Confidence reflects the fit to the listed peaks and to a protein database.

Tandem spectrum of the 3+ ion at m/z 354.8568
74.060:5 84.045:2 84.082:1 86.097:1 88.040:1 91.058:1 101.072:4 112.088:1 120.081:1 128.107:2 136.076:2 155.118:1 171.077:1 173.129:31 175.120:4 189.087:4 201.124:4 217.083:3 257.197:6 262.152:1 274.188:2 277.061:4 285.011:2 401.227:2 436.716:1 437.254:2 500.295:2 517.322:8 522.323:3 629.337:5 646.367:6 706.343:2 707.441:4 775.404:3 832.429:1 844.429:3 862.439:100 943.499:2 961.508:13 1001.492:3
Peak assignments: y1 (175.120), y2 (262.152), y4 (517.322), y5 (646.367), y6 (775.404), y7 (862.439), y8 (961.508), b2 (201.124), y3-NH3 (401.227), y4-NH3 (500.295), y5-NH3 (629.337), y7-H2O (844.429), y8-H2O (943.499), a1 (74.060), a2 (173.129), internal SE-CO (189.087), internal SE (217.083), E-H2O immonium (84.045), R-NH3 immonium (112.088)
Call: TVSEEVRSR (confident)
Molecular formula: C42H75N15O17
Precursor mass error: +1.9 ppm
Share of listed intensity explained: 81%
Backbone bonds with an ion: 7 of 8
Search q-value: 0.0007
Protein: Neurofibromin (NF1, P21359)
Location: 2444-2452
Species: Homo sapiens
Precursor neutral mass: 1061.549 Da

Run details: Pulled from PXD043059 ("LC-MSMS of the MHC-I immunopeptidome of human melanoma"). Taxon: Homo sapiens. Sample conditions: extract: MHC class I immunoprecipitated peptides. Peptides analyzed as is, no protease digest. Recorded on orbitrap.